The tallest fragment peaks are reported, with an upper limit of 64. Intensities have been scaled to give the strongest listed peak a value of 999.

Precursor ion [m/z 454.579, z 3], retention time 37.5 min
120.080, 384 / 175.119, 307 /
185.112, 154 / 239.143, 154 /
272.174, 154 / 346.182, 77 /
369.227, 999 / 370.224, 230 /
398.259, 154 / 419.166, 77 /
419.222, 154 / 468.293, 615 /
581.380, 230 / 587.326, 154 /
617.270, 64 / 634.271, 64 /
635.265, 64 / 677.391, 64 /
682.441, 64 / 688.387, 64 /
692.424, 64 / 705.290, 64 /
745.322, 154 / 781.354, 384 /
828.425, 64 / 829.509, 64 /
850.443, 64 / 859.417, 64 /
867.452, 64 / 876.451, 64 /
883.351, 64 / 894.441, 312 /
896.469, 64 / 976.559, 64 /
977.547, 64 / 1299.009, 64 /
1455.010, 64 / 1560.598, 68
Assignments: 369.227 -> y3+; 468.293 -> y4+; 120.080 -> imm F; 781.354 -> b7+; 894.441 -> b8+; 175.119 -> y1+; 581.380 -> y5+; 272.174 -> y2+; 829.509 -> y7+; 976.559 -> y8+
Match: SSNPFTFLVPPR
Confidence: 99%
Molecular formula: C64H96N16O17
Calculated mass: 1360.7139 Da
Bonds covered: 7 of 11
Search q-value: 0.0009
Observed mass: 1360.715 Da
Order not fixed by the main ion series: S1-P4, T6-F7

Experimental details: The origin of the sample is Cicer arietinum. Recorded for this sample: material: seed; extract: TiO2 phosphopeptide enrichment. Digestion: trypsin. Note that the instrument was TripleTOF 6600.